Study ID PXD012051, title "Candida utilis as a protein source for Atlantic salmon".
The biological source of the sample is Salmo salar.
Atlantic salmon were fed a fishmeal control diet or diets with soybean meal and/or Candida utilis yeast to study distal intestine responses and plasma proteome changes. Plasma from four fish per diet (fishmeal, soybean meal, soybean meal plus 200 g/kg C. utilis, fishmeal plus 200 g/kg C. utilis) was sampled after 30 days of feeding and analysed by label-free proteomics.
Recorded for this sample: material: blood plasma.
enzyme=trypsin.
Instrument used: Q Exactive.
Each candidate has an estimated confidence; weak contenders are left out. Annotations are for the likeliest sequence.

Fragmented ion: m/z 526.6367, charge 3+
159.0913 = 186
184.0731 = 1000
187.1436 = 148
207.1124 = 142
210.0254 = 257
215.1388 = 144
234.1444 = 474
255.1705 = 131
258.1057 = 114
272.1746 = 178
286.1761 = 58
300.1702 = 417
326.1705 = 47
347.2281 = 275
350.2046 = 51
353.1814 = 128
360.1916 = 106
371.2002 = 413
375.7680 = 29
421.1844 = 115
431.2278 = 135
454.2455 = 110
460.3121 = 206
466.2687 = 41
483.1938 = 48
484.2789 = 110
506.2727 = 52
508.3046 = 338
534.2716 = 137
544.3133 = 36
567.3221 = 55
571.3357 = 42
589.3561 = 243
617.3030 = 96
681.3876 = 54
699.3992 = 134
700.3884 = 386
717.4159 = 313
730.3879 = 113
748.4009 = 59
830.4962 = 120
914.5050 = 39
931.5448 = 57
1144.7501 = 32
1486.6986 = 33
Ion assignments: 234.1444 = y2 +SK | 347.2281 = y3 +L | 460.3121 = y4 +L | 589.3561 = y5 +E | 717.4159 = y6 +Q | 830.4962 = y7 +I | 931.5448 = y8 +T | 300.1702 = b2 +LW | 534.2716 = b4 +AY | 748.4009 = b6 +LT | 286.1761 = y5-H2O++ | 699.3992 = y6-H2O | 700.3884 = y6-NH3 | 350.2046 = y6-H2O++ | 730.3879 = b6-H2O | 272.1746 = a2 | 506.2727 = a4 | 187.1436 = internal LT-CO | 215.1388 = internal LT | 258.1057 = internal QE | 421.1844 = internal WAY | 484.2789 = internal IQEL | 159.0913 = immonium W
Candidate sequences:
1) LWAYLTIQELLSK | confident, 99%
Mods: none
Formula: C76H120N16O20
Theoretical neutral mass: 1576.8865 Da
Mass error: +1.1 ppm
Organism: Salmo salar
Measured neutral mass: 1576.888 Da
Residues the ladder does not order: L1-W2, A3-Y4, S12-K13